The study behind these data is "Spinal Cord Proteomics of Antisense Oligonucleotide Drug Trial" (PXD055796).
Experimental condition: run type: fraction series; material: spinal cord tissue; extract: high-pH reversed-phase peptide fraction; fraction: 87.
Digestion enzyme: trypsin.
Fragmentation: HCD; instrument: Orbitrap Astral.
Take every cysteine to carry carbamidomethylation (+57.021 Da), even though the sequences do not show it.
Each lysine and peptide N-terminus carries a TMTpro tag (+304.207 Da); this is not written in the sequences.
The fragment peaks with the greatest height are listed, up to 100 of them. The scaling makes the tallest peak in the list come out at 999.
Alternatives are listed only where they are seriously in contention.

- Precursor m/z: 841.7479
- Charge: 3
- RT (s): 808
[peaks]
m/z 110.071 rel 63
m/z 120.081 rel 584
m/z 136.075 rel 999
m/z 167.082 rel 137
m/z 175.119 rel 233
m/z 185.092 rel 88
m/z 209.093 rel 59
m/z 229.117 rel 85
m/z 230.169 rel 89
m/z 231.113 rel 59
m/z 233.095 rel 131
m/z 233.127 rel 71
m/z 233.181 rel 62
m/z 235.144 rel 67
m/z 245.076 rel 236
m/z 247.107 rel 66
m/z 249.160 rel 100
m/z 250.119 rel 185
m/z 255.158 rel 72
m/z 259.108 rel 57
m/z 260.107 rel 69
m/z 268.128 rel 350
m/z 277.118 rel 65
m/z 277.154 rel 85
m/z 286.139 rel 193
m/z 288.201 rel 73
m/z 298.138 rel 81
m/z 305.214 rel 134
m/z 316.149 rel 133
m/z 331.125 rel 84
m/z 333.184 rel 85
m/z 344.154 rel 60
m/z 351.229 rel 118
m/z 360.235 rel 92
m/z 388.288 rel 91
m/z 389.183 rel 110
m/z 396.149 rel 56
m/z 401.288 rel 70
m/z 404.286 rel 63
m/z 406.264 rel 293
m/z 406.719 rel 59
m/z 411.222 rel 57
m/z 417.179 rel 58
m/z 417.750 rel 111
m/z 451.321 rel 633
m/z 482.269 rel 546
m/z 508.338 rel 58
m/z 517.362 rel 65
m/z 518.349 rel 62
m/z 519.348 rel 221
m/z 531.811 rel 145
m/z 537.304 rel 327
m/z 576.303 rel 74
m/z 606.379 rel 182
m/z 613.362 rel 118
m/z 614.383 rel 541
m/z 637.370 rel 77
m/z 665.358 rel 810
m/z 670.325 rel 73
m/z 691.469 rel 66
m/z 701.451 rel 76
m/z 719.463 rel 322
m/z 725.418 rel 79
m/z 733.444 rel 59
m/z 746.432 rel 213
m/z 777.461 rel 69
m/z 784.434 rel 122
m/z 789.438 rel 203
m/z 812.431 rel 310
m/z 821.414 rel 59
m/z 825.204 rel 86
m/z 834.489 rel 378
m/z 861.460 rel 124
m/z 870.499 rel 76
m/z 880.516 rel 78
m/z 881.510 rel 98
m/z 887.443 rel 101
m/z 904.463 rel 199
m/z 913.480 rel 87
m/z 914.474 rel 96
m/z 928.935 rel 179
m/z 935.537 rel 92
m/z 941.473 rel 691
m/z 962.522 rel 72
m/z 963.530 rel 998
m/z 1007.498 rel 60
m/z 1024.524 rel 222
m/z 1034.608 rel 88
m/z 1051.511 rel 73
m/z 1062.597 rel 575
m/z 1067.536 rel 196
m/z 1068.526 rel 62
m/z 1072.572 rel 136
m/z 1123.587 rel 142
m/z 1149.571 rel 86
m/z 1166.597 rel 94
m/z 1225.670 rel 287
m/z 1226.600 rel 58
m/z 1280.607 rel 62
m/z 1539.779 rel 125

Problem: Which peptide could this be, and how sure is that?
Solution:
1) TMQFEPSTMVYDACR(+0.98)IIR: probable

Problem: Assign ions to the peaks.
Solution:
120.081: immonium F
136.075: immonium Y
175.119: y1
268.128: PST-H2O internal
286.139: PST internal
288.201: y2
305.214: whole tag
401.288: y3
406.264: b1
417.179: PSTM internal
537.304: b2
637.370: a3
665.358: b3
784.434: a4
789.438: y6
812.431: b4
887.443: y7-NH3
904.463: y7
913.480: a5
941.473: b5
1067.536: y8
1149.571: y9-NH3
1166.597: y9
1226.600: b8
1280.607: y10-NH3

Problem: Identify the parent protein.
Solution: Talin-1 (TLN1, Q9Y490), residues 16 to 33.

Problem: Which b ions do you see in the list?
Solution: b1, b2, b3, b4, b5 and b8.